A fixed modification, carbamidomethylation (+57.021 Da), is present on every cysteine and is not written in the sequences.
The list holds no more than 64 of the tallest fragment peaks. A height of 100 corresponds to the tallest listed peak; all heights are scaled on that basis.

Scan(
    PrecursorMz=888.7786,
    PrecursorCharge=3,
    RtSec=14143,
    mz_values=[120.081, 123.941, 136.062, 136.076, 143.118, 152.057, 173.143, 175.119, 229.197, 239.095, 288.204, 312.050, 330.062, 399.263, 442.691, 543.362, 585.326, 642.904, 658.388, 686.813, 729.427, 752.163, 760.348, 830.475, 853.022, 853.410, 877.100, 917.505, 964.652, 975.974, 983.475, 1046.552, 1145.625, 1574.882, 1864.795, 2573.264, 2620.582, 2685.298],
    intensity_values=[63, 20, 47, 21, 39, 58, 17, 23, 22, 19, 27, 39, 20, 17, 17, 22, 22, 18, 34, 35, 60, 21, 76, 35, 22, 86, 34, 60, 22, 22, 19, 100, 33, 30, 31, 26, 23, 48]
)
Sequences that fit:
#1 LTLADAGDSVEDANFVESTADAAILR, probability 0.90
Modifications: none; Share of listed intensity explained: 37%; Protein: leucine--tRNA ligase (A0A8R2M102); Organism: Bombyx mori
Marked peaks: 1046.552 (y10) | 120.081 (immonium F) | 729.427 (y7) | 917.505 (y9) | 830.475 (y8) | 658.388 (y6) | 1145.625 (y11) | 288.204 (y2) | 175.119 (y1) | 585.326 (b6) | 543.362 (y5) | 399.263 (b4)

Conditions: Sample species: Bombyx mori. Recorded for this sample: extract: HILIC glycopeptide enrichment, trypsin in-solution digest. The digestion used trypsin. Instrument = Q Exactive HF; fragmentation = HCD.